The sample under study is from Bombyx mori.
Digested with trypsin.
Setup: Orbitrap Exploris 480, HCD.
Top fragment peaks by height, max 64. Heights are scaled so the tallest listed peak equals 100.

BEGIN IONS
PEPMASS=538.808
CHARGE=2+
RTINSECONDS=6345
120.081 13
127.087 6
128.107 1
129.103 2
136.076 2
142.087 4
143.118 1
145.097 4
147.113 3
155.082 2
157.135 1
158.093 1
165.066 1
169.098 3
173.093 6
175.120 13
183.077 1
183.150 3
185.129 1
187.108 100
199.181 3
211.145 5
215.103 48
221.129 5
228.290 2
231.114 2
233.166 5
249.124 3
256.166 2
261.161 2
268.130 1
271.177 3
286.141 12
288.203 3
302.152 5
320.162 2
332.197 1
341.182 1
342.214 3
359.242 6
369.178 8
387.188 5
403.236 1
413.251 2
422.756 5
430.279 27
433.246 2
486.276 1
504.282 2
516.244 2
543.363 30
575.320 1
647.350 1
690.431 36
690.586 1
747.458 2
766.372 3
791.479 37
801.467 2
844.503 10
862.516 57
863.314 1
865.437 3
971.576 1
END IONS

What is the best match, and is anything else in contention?
1. DVATFIAAIR | very strong, 99%

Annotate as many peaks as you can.
175.120,y1
288.203,y2
359.242,y3
430.279,y4
543.363,y5
690.431,y6
791.479,y7
862.516,y8
215.103,b2
286.141,b3
387.188,b4
158.093,y1-NH3
271.177,y2-NH3
342.214,y3-NH3
413.251,y4-NH3
844.503,y8-H2O
422.756,y8-H2O++
268.130,b3-H2O
369.178,b4-H2O
516.244,b5-H2O
187.108,a2
145.097,internal-AT-CO
155.082,internal-AT-H2O
157.135,internal-IA-CO
173.093,internal-AT
185.129,internal-IA
221.129,internal-TF-CO
231.114,internal-TF-H2O
233.166,internal-FI-CO
249.124,internal-TF
256.166,internal-IAA
261.161,internal-FI
302.152,internal-ATF-H2O
320.162,internal-ATF
332.197,internal-FIA
403.236,internal-FIAA
433.246,internal-ATFI
120.081,imm F

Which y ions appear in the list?
y1, y2, y3, y4, y5, y6, y7 and y8.

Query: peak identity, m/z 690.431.
Assignment for m/z 690.431: y6, i.e. the last 6 residues (FIAAIR), charge 1+.